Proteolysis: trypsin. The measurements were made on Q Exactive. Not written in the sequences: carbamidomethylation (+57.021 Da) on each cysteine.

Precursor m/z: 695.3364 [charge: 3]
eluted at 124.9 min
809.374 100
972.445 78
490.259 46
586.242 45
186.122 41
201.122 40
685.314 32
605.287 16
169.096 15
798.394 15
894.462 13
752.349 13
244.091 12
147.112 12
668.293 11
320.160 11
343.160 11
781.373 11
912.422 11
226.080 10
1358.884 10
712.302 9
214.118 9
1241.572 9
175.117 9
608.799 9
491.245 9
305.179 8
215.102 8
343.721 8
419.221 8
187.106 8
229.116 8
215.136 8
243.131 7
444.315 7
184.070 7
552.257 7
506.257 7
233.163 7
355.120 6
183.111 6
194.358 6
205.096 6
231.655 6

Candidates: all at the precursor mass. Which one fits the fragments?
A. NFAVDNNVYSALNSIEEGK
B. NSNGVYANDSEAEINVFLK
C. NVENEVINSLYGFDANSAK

C: NVENEVINSLYGFDANSAK. Totals of matched b and y ions: 1 for A, 1 for B and 13 for C.

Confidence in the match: 99%
Peak annotations:
y8	809.374
y9	972.445
y5	490.259
b5	586.242
a2	186.122
y2-NH3	201.122
b6	685.314
y6	605.287
b7	798.394
y7	752.349
int EN	244.091
y1	147.112
b6-NH3	668.293
b3	343.160
b7-NH3	781.373
b8	912.422
int EN-H2O	226.080
b2	214.118
y3	305.179
y4	419.221
int VE	229.116
int GF	205.096